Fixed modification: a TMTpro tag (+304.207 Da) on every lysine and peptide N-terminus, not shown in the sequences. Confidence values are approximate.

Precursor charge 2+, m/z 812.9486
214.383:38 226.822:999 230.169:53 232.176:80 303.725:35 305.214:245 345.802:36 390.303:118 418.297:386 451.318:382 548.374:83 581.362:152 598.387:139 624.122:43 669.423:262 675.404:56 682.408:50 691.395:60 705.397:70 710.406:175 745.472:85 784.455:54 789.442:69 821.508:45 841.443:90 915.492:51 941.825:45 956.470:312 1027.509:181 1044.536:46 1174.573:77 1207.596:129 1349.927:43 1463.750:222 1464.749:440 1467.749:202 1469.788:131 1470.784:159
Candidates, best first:
  LYEMDAFK, 0.99
PTMs: only the fixed ones | Molecular formula: C63[13C]14H119N11[15N]4O20S | Matched intensity: 49% | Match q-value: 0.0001 | Measured neutral mass: 1623.883 Da | Order not shown by the fragments: none
Assignments: 305.21 is intact tag, 390.30 is a1, 418.30 is b1, 451.32 is y1, 581.36 is b2, 598.39 is y2, 669.42 is y3, 682.41 is a3, 710.41 is b3, 784.46 is y4, 841.44 is b4, 915.49 is y5, 956.47 is b5, 1027.51 is b6, 1044.54 is y6, 1174.57 is b7, 1207.60 is y7

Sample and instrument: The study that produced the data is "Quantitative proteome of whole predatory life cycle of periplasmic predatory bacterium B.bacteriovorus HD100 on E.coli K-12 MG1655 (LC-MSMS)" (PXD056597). The biological material was derived from Bdellovibrio bacteriovorus HD100. Digested with trypsin. Measurements were performed with Orbitrap Fusion Lumos as the instrument.